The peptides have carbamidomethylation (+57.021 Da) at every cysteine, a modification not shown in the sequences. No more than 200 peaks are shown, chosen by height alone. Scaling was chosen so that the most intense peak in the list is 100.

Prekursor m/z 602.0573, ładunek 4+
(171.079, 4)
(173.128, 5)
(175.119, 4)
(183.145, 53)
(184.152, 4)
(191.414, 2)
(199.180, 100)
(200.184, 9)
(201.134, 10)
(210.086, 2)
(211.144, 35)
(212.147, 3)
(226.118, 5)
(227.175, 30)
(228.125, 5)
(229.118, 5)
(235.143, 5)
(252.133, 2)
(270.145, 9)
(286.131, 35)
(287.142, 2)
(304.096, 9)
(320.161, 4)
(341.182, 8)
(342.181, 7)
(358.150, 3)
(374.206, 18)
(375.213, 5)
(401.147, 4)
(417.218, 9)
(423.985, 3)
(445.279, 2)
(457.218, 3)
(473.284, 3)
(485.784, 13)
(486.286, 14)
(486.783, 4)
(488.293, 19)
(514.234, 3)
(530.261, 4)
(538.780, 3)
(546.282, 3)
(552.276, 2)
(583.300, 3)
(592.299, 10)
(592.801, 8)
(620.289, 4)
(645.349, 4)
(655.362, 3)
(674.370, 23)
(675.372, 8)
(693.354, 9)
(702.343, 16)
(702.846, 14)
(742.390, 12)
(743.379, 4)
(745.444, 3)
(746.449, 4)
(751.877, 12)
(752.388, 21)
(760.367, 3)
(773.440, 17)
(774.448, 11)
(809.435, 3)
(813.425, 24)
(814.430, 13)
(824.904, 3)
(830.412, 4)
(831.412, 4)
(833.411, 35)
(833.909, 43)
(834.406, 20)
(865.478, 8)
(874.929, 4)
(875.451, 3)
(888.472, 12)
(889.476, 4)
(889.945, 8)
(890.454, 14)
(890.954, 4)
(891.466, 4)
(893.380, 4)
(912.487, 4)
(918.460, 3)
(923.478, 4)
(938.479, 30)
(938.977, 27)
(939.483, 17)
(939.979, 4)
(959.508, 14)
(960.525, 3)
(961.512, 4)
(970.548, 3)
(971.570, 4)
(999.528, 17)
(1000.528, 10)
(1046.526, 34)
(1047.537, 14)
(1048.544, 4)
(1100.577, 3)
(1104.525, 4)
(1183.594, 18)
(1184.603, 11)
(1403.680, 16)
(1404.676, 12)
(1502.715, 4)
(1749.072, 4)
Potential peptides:
1. IIGDMPIYVGYHSADVWANRK (prob. 0.99)
Mods: none
Elemental formula: C110H165N29O30S
Calculated monoisotopic mass: 2404.1998 Da
Precursor mass error: +0.1 ppm
Explained intensity: 62%
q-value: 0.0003
Neutral mass: 2404.200 Da
Residues the ladder does not order: G3-M5, G10-Y11, A18-K21
Identified fragments: a2 199.180 | a2 iso1 200.184 | internal PI 211.144 | internal PI iso1 212.147 | b2 227.175 | internal GDM 304.096 | internal YVG 320.161 | internal GYH 358.150 | internal PIY 374.206 | internal GDMP 401.147 | internal VGYH 457.218 | y4 488.293 | b5 530.261 | y10-H2O++ 583.300 | y10++ 592.299 | y10++ iso1 592.801 | y5 674.370 | y5 iso1 675.372 | y12++ 702.343 | y12++ iso1 702.846 | y13++ 751.877 | y6 773.440 | y6 iso1 774.448 | y14-NH3++ 824.904 | y14++ 833.411 | y14++ iso1 833.909 | y14++ iso2 834.406 | y7 888.472 | y7 iso1 889.476 | y15++ 889.945 | y15++ iso1 890.454 | y15++ iso2 890.954 | y16++ 938.479 | y16++ iso1 938.977 | y16++ iso2 939.483 | y16++ iso3 939.979 | y8 959.508 | y9 1046.526 | y9 iso1 1047.537 | y9 iso2 1048.544 | y10 1183.594 | y10 iso1 1184.603 | y12 1403.680 | y12 iso1 1404.676

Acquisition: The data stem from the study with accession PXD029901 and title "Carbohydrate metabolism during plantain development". Sample: Musa AAB Group. Recorded for this sample: material: fruit pulp; extract: phenol extraction, ammonium acetate precipitation, tryptic digest. Peptides were generated by digestion with trypsin. Spectra were acquired on Q Exactive.